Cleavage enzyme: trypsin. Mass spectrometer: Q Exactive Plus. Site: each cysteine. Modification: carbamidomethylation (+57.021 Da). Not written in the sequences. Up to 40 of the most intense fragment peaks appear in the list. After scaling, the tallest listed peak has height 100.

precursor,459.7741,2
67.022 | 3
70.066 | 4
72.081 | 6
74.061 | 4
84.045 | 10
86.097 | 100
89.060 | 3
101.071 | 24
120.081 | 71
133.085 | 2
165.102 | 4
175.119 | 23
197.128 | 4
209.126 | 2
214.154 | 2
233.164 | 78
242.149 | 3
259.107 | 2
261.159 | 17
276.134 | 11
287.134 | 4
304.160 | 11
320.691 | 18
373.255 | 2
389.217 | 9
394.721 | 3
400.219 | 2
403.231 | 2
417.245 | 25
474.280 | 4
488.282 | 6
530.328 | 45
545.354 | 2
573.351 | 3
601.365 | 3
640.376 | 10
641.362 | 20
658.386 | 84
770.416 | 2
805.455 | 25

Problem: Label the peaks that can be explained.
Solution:
ion	m/z
y1 +R	175.119
y2 +E	304.160
y3 +L	417.245
y4 +L	530.328
y5 +Q	658.386
y6 +F	805.455
y6^2	403.231
b2 +LF	261.159
b3 +Q	389.217
y2-NH3	287.134
y3-NH3	400.219
y5-H2O	640.376
y5-NH3	641.362
y5-H2O^2	320.691
y6-NH3^2	394.721
a2	233.164
internal QL-CO	214.154
internal QL	242.149
internal FQ	276.134
E-H2O immonium	84.045
L/I immonium	86.097
Q immonium	101.071
F immonium	120.081

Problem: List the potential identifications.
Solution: {"LFQLLER": "almost certain"}

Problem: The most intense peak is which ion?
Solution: The signal at m/z 86.097 is annotated L/I immonium: the immonium ion of leucine or isoleucine.

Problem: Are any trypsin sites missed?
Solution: Missed cleavages: none.